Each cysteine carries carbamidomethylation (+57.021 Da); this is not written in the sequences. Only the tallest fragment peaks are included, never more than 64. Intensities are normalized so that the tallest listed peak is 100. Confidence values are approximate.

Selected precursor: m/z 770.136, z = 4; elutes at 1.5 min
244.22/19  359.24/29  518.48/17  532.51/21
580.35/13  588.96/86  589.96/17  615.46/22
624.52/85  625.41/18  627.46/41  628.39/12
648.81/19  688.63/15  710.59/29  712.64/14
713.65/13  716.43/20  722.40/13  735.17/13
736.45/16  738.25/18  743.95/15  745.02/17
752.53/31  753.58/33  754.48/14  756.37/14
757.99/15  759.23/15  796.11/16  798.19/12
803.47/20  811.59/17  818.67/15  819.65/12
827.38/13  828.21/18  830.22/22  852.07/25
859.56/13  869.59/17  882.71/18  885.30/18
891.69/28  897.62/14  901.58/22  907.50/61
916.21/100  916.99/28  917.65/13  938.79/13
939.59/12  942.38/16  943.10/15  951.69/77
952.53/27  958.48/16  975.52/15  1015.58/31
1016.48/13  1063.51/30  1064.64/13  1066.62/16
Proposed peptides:
1. HPLAVSTLDELAN[Deamidated]GSFQPAIGEIDELDPK | 85%
2. something unlisted | 15%
Mods: deamidation on N13 | Molecular formula: C136H213N33O48 | Explained intensity: 43% | Cleavages seen: 12 of 28 | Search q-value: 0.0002 | Observed mass: 3076.515 Da | Order taken from the database: H1-E10, N13-G14, S15-F16, P18-A19, E22-I23, D24-L26, P28-K29
Explained peaks: 244.22 y2, 359.24 y3, 532.51 b10(2+), 588.96 b11(2+), 624.52 b12(2+), 710.59 b14(2+), 716.43 y6, 827.38 b16(2+), 830.22 y15(2+), 891.69 b17(2+), 916.21 y17(2+), 951.69 y18(2+), 958.48 y8, 975.52 b19(2+), 1015.58 y9, 1016.48 y9 isotope, 1063.51 b10, 1064.64 b10 isotope

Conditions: The sample was digested using trypsin. Spectra were acquired on LTQ Orbitrap Velos. Expect fragment mass errors of up to 0.5 m/z.